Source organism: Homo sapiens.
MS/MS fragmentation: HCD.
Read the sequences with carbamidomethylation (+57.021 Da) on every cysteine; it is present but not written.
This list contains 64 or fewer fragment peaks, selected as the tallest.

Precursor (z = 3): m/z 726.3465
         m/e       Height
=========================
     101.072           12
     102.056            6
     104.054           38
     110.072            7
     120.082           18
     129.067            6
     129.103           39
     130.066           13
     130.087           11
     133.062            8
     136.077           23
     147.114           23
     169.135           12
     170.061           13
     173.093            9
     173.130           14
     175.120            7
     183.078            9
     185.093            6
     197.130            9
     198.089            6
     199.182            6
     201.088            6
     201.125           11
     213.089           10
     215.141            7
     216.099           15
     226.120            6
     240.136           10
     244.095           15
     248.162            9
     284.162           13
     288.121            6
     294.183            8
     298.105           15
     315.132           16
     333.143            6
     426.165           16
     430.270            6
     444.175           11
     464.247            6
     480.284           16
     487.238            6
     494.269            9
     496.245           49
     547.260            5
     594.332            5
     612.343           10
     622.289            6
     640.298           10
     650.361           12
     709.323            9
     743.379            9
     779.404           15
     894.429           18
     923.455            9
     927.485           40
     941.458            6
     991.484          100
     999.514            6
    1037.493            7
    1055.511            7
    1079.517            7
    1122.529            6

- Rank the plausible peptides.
  EADQPVSLTNMPDEGVM[+15.9949]VTK [very high]

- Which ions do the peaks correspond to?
  101.072	immonium Q
102.056	a1
104.054	immonium M
129.103	y1-18
130.087	y1-17
147.114	y1
169.135	internal PV-28
173.093	a2
173.130	internal SL-28
183.078	b2-18
185.093	internal PD-28
197.130	internal PV
198.089	internal TN-18
201.088	b2
201.125	internal SL
213.089	internal PD
215.141	internal LT
216.099	internal TN
226.120	internal QP
244.095	internal DQ
248.162	y2
284.162	internal PVS
288.121	a3
298.105	b3-18
315.132	internal ADQ
426.165	b4-18
430.270	y4-64
444.175	b4
464.247	y9-64(2+)
487.238	y9-18(2+)
494.269	y4
496.245	y9(2+)
612.343	internal PVSLTN
622.289	b6-18
640.298	b6
650.361	y6
709.323	b7-18
779.404	y7
894.429	y8
923.455	b9-18
927.485	y9-64
941.458	b9
991.484	y9
1037.493	b10-18
1055.511	b10
1122.529	y10